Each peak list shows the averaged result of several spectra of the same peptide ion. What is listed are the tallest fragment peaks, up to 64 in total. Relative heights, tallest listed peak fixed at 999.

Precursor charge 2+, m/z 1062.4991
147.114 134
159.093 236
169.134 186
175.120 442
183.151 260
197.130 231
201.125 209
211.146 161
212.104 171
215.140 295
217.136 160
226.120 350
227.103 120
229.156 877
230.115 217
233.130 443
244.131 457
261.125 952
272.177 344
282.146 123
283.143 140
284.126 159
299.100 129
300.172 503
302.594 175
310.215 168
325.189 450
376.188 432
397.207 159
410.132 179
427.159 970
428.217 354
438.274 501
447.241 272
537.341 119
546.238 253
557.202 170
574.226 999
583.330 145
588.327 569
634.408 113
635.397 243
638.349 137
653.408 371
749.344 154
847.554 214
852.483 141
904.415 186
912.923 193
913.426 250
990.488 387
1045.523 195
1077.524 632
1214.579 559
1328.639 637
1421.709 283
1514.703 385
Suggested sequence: WLFYWNHSGVMDQVWR - 99%
Mods: none
Formula: C102H134N26O23S
Monoisotopic mass: 2122.9836 Da
Intensity explained: 32%
Bonds covered: 8 of 15
Organism: Escherichia coli
Fragment annotation: 159.093 = W immonium; 175.120 = y1+; 226.120 = int. SGV-H2O; 244.131 = int. SGV; 272.177 = a2+; 300.172 = b2+; 447.241 = b3+; 588.327 = y4+; 749.344 = y12-NH3++; 904.415 = y14-NH3++; 912.923 = y14++; 913.426 = y14++ isotope; 990.488 = y8+; 1077.524 = y9+; 1214.579 = y10+; 1514.703 = y12+

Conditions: The sample was sourced from Escherichia coli. Fragmented by HCD.